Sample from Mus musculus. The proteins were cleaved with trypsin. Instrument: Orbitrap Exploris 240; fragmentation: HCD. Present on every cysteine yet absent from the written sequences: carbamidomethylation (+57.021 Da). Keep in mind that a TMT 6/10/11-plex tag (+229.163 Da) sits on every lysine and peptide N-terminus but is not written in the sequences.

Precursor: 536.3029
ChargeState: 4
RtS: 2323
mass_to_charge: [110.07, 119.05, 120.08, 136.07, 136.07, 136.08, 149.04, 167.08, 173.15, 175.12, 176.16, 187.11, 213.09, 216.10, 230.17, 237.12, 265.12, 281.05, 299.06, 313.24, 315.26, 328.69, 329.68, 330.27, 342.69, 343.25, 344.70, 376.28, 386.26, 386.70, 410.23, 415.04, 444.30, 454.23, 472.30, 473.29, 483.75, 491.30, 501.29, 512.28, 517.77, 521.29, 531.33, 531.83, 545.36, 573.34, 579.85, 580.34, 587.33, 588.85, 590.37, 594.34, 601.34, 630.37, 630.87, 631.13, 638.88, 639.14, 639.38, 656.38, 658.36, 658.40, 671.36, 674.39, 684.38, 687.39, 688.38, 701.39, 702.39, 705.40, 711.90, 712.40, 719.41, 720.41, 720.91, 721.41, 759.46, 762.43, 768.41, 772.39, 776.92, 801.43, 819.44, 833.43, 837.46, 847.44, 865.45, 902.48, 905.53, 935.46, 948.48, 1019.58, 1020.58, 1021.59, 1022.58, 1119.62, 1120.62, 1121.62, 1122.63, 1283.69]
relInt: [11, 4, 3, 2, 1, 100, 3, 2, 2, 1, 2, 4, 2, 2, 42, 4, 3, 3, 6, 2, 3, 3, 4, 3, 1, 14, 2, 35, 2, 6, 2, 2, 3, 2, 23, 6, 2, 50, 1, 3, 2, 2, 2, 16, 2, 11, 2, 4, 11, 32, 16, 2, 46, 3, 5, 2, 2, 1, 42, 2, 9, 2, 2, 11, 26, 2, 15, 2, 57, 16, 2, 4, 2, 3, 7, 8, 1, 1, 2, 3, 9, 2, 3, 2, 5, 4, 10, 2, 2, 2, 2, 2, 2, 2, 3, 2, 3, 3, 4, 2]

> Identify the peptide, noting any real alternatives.
LEETYTNKDVDK 99%

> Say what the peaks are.
Imm-Y	136.08
b4	702.39
y2	491.30
b3	601.34
tag ion	230.17
y7++	639.38
y1	376.28
y6++	588.85
b4-H2O	684.38
b2	472.30
y4	705.40
y3	590.37
y5++	531.83
int. TNKD	688.38
b1	343.25
a3	573.34
a4	674.39
int. NKD	587.33
b5	865.45
b9++	776.92
y8++ 13C	721.41
y8++	720.91
y2-H2O	473.29
y7-NH3++	630.87
a5	837.46
y6-NH3++	580.34
y8-NH3++	712.40
b5-H2O	847.44
int. TY-CO	237.12
a2	444.30
a1	315.26
y7-H2O++	630.37
int. TY	265.12
b9-NH3++	768.41
b6-H2O	948.48
int. TN	216.10
y8-H2O++	711.90
b8++	719.41
y6-H2O++	579.85
y4-H2O	687.39
y9-H2O++	762.43

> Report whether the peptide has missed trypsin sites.
Yes, 1: after K8.

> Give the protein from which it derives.
Hydroxymethylglutaryl-CoA synthase, mitochondrial (Hmgcs2, P54869), residues 343 to 354.

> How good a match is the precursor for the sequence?
The computed m/z is 536.3029; the error is therefore 0.0 ppm.

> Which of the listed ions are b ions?
b1, b2, b3, b4, b5, b8 and b9.